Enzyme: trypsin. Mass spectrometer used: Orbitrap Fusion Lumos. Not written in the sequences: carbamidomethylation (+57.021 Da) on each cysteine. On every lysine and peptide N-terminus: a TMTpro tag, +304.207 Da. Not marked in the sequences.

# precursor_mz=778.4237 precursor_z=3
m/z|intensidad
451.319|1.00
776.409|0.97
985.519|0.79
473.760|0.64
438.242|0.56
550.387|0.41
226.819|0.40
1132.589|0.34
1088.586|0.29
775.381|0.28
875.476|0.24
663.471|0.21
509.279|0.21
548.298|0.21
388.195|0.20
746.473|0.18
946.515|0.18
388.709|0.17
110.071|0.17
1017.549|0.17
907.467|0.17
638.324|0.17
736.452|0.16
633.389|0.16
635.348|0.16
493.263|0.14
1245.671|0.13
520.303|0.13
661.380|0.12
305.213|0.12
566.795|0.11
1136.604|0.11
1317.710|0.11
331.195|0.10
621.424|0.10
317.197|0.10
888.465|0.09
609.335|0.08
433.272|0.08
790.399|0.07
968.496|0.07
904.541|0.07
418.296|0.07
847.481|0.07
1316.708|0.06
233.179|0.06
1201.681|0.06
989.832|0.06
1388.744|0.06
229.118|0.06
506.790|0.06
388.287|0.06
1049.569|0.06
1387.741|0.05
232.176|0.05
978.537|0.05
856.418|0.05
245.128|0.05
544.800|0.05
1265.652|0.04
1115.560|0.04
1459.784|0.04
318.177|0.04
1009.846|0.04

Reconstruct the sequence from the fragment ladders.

The precursor at m/z 778.4237 with charge 3+ has a neutral mass of 2332.249 Da.

The y ladder begins at 19.018 (water plus a proton) and is read from the C-terminus:
y 638.324: +619.306 = a gap of unknown composition
y 775.381: +137.057 = H
y 888.465: +113.084 = L/I
y 985.519: +97.054 = P
y 1132.589: +147.070 = F
y 1245.671: +113.082 = L/I
y 1316.708: +71.037 = A
y 1387.741: +71.033 = A
From the last y ion to the intact peptide (MH+): 945.52 = a gap of unknown composition

From a start of one proton (1.007), the b ions read from the N-terminal end:
b1 433.272: +432.265 = Q with the terminal +304.21
b2 548.298: +115.026 = D
b3 661.380: +113.082 = L/I
b4 776.409: +115.029 = D
b5 875.476: +99.067 = V
b6 946.515: +71.039 = A
b7 1017.549: +71.034 = A
b8 1088.586: +71.037 = A
b9 1201.681: +113.095 = L/I

Partial sequence: QDLDVAAALFPLH[gap 619.306]. L stands for leucine or isoleucine, which have the same mass.

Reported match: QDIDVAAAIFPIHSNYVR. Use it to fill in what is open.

619.306: SNYVR, 619.308 by calculation
Calculated mass 2332.250 Da; observed 2332.249 Da.

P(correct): 0.99
Identified fragments: 776.41 [b4] | 985.52 [y8] | 1132.59 [y9] | 1088.59 [b8] | 775.38 [y6] | 875.48 [b5] | 548.30 [b2] | 388.20 [y6++] | 946.52 [b6] | 110.07 [immonium H] | 1017.55 [b7] | 638.32 [y5] | 633.39 [a3] | 493.26 [y8++] | 1245.67 [y10] | 520.30 [a2] | 661.38 [b3] | 305.21 [whole tag] | 566.80 [y9++] | 888.47 [y7] | 433.27 [b1] | 968.50 [y8-NH3] | 847.48 [a5] | 1316.71 [y11] | 1201.68 [b9] | 1388.74 [y12 13C] | 229.12 [int(DI)] | 1387.74 [y12] | 245.13 [int(FP)] | 1115.56 [y9-NH3]
Probable co-eluting peptide: MAQSGQYESAANALFSLSR, charge 3, m/z 779.06; its peaks: 609.34 [y5] | 635.35 [b3] | 978.54 [y9] | 1049.57 [y10] | 1136.60 [y11] | 1265.65 [y12]